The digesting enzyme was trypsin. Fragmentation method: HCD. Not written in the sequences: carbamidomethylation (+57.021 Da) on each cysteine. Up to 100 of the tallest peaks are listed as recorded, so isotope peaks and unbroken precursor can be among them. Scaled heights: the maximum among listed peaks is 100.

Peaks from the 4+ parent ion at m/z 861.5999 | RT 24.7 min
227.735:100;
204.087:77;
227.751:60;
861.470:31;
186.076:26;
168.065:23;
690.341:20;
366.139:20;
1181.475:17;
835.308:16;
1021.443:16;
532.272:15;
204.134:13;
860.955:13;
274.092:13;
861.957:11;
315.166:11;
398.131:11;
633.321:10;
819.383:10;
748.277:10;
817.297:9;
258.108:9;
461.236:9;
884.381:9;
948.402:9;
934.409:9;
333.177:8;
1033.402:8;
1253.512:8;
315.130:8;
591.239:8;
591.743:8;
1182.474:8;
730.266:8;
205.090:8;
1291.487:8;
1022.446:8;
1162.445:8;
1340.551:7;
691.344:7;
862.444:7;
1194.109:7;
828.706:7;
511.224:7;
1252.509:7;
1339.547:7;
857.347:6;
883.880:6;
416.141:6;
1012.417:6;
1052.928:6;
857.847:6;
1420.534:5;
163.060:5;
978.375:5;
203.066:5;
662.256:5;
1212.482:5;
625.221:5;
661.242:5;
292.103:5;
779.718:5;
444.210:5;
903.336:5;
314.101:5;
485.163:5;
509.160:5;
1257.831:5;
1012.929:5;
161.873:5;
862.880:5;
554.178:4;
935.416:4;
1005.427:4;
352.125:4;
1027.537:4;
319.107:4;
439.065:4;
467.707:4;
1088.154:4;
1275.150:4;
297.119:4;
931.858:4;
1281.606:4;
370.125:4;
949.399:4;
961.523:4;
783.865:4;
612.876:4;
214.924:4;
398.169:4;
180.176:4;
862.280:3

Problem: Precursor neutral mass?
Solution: 3442.370 Da [(m/z − 1.00728) × 4].

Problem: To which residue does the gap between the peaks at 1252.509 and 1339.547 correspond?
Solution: The residue mass of serine (S) is 87.032, which matches the gap of 87.038.

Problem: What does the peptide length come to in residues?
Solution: Residues: 34.

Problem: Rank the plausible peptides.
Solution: {"EGGGDSSASSPTEEEQEQGEISACSDEGTAQEGK": "high, 99%"}

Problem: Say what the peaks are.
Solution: y2 (204.13), y3 (333.18), y4 (461.24), y5 (532.27), y6 (633.32), y7 (690.34), y8 (819.38), y9 (934.41), y9++ (467.71), y10 (1021.44), y10++ (511.22), y11 (1181.48), y11++ (591.24), y12 (1252.51), y13 (1339.55), y17++ (883.88), y18++ (948.40), y19++ (1012.42), b5 (416.14), b8 (661.24), b9 (748.28), b10 (835.31), b12 (1033.40), b13 (1162.45), b14 (1291.49), b15 (1420.53), y3-H2O (315.17), y4-NH3 (444.21), b5-H2O (398.13), b6-H2O (485.16), b9-H2O (730.27), b10-H2O (817.30), precursor-NH3++++ (857.35), internal-EQG-H2O (297.12), internal-EQG (315.13), internal-SAC (319.11), y11++ isotope (591.74), y7 isotope (691.34), y17++ isotope (884.38), y9 isotope (935.42), y10 isotope (1022.45), y11 isotope (1182.47), y12 isotope (1253.51), y13 isotope (1340.55)

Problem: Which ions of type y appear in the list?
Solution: y2, y3, y4, y5, y6, y7, y8, y9, y10, y11, y12, y13, y17, y18 and y19.